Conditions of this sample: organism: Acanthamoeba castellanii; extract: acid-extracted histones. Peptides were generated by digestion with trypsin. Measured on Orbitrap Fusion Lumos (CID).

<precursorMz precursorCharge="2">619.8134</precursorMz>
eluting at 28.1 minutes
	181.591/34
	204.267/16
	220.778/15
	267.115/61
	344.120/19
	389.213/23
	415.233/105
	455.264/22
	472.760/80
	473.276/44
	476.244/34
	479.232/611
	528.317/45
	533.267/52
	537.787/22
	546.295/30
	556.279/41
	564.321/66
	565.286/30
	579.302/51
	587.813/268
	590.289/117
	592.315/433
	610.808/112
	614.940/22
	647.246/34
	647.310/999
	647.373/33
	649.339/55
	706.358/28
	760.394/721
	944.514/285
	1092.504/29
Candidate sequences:
1. M[Oxidation]FK[Propionyl]IGGGSGGGAK (prob. 0.90)
Modifications: oxidation on M1 and propionylation on K3; Theoretical neutral mass: 1237.6125 Da; Mass error: -0.2 ppm; Explained intensity: 92%; Bond coverage: 9 of 12; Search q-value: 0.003; Precursor neutral mass: 1237.612 Da; Order taken from the database: G9-A12
Fragment matches: 267.115 [a2+]; 389.213 [y5+]; 415.233 [b3-CH4SO+]; 472.760 [y11++]; 476.244 [y6+]; 479.232 [b3+]; 528.317 [b4-CH4SO+]; 533.267 [y7+]; 537.787 [y12-NH3++]; 546.295 [y12++]; 564.321 [a4+]; 587.813 [precursor-CH4SO++]; 590.289 [y8+]; 592.315 [b4+]; 610.808 [precursor-H2O++]; 647.310 [y9+]; 649.339 [b5+]; 706.358 [b6+]; 760.394 [y10+]; 944.514 [y11+]; 1092.504 [b12+]